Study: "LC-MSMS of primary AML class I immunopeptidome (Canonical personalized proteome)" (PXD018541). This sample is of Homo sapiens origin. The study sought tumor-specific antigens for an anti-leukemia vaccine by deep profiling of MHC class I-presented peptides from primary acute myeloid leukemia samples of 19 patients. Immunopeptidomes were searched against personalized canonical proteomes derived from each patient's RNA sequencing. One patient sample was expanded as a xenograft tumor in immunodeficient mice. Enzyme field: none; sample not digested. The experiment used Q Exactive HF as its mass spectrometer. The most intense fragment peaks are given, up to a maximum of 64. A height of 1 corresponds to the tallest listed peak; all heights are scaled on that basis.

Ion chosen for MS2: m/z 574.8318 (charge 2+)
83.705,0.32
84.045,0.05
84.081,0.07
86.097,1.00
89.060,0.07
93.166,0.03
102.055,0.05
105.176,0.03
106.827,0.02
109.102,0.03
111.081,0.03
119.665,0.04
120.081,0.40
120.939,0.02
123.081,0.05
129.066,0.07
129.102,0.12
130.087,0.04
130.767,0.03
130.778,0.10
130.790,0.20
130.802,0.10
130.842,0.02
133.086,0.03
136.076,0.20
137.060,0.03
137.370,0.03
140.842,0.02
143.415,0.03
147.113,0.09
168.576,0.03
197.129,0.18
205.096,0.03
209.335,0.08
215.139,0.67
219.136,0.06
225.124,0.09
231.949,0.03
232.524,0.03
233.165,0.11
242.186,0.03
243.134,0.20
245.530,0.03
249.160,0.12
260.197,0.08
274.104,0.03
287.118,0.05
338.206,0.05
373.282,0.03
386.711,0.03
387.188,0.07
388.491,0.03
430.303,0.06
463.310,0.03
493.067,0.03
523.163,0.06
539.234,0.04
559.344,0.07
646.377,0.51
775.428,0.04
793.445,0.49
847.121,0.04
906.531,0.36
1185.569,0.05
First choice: EILFSEGLIK (high, 99%)
Modified residues: none | Elemental formula: C54H89N11O16 | Error: +0.1 ppm | Explained intensity: 65% | Cleavages seen: 8 of 9 | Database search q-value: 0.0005 | From protein: Exosome RNA helicase MTR4 (MTREX, P42285)
Peak labels: y1 at 147.113; y2 at 260.197; y3 at 373.282; y4 at 430.303; y5 at 559.344; y6 at 646.377; y7 at 793.445; y8 at 906.531; b2 at 243.134; y1-H2O at 129.102; y1-NH3 at 130.087; y2-H2O at 242.186; y7-H2O at 775.428; b2-H2O at 225.124; b3-H2O at 338.206; a1 at 102.055; a2 at 215.139; internal SEG at 274.104; internal SEGL at 387.188; imm(E-H2O) at 84.045; imm(K-NH3) at 84.081; imm(L/I) at 86.097; imm(F) at 120.081